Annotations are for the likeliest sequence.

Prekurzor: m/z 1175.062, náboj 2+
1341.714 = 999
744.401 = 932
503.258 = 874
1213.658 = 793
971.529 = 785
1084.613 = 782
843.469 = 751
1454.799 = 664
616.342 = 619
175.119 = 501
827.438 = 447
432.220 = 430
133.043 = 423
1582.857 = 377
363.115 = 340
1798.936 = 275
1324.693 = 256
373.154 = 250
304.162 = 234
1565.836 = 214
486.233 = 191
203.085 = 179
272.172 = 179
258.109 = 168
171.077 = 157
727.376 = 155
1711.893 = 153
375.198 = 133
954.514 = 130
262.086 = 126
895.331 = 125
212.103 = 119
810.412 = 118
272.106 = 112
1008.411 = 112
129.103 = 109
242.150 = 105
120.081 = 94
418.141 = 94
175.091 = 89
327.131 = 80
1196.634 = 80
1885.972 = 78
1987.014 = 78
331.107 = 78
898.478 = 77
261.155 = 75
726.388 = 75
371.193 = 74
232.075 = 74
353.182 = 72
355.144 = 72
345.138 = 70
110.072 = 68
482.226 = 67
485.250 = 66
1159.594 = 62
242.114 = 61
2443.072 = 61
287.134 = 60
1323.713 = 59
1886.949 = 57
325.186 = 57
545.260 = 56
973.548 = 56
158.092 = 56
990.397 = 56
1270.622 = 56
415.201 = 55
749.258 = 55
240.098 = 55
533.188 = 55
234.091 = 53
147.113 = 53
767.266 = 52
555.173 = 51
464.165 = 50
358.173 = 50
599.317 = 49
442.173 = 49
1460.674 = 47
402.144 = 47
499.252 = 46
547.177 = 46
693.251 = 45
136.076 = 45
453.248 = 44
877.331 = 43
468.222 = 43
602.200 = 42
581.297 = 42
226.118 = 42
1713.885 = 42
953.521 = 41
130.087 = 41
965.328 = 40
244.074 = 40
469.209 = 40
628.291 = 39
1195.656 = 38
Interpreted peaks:
175.12 y1+
304.16 y2+
432.22 y3+
503.26 y4+
616.34 y5+
744.40 y6+
843.47 y7+
971.53 y8+
1084.61 y9+
1213.66 y10+
1341.71 y11+
1454.80 y12+
1582.86 y13+
1711.89 y14+
1798.94 y15+
1885.97 y16+
1987.01 y17+
203.09 b2+
363.12 b3+
464.17 b4+
767.27 b7+
895.33 b8+
1008.41 b9+
158.09 y1-NH3+
287.13 y2-NH3+
485.25 y4-H2O+
486.23 y4-NH3+
599.32 y5-NH3+
726.39 y6-H2O+
727.38 y6-NH3+
953.52 y8-H2O+
1196.63 y10-NH3+
1323.71 y11-H2O+
1324.69 y11-NH3+
1565.84 y13-NH3+
533.19 b5-H2O+
749.26 b7-H2O+
990.40 b9-H2O+
175.09 a2+
232.08 int AC[Carbamidomethyl]
234.09 int C[Carbamidomethyl]T-CO
240.10 int EQ-H2O
242.15 int QL
244.07 int C[Carbamidomethyl]T-H2O
258.11 int EQ
262.09 int C[Carbamidomethyl]T
353.18 int EQL-H2O
371.19 int EQL
499.25 int EQLQ
133.04 immonium C(cam)
Ranked matches:
1. MAC[Carbamidomethyl]TSSEQLQELQVQLAQER, confident
Calculated monoisotopic mass: 2348.1100 Da
Intensity explained: 77%
Backbone bonds with an ion: 18 of 19
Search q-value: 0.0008
Order not fixed by the main ion series: M1-A2

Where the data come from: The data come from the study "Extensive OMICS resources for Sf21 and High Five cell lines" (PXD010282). The study's record names Spodoptera frugiperda and Trichoplusia ni. Sample conditions: strain: Sf21; material: cells; extract: tryptic peptides, high pH reversed-phase prefractionated; method: MaxQuant Andromeda peak list, HCD FTMS. The enzyme used for digestion was trypsin. These are deconvoluted peaks, so an ion of higher charge, the precursor included, can appear at its 1+ m/z.